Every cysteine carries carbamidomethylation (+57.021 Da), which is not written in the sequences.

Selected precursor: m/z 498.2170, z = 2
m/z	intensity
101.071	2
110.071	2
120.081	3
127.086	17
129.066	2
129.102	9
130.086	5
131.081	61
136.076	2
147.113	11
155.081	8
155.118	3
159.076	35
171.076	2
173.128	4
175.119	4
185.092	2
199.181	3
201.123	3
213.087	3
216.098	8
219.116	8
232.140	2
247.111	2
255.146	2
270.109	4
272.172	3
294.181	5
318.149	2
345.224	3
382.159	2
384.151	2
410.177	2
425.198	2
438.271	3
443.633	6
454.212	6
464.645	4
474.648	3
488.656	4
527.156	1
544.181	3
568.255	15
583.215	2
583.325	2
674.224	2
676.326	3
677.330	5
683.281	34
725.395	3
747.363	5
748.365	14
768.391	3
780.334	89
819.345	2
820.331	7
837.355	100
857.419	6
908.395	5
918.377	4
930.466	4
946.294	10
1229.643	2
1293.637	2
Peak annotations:
101.071 internal AG-28
120.081 F immonium
127.086 internal GP-28
129.066 internal AG
129.102 y1-18
130.086 y1-17
131.081 a2
147.113 y1
155.081 internal GP
159.076 b2
185.092 internal PD-28
213.087 internal PD
216.098 b3
270.109 internal GPD
294.181 y2
382.159 y6-17^2
384.151 internal GPDN
410.177 y7-18^2
454.212 y3
568.255 y4
683.281 y5
780.334 y6
819.345 y7-18
820.331 y7-17
837.355 y7
908.395 y8
Rank 1: SAGPDNCFK (confident, 99%)
Calculated monoisotopic mass: 994.4178 Da; Error: +1.6 ppm; Bonds covered: 8 of 8; Observed mass: 994.419 Da; Order not shown by the fragments: none

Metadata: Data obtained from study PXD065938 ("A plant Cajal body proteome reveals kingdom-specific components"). Organism: Nicotiana benthamiana. The study isolates plant Cajal bodies from Nicotiana benthamiana leaves by fluorescence-activated nuclei and particle sorting of coilin-GFP-labelled particles and profiles them by label-free proteomics against nuclear input and negative-control samples. TurboID proximity labelling with Cajal body proteins as baits, against free TurboID, complements the isolated proteome. The deposited runs are search-engine peak list partitions, each pooling spectra from all samples of one experiment. The proteins had been digested by trypsin. Fragments with a clear isotope pattern were recalculated as singly charged ions.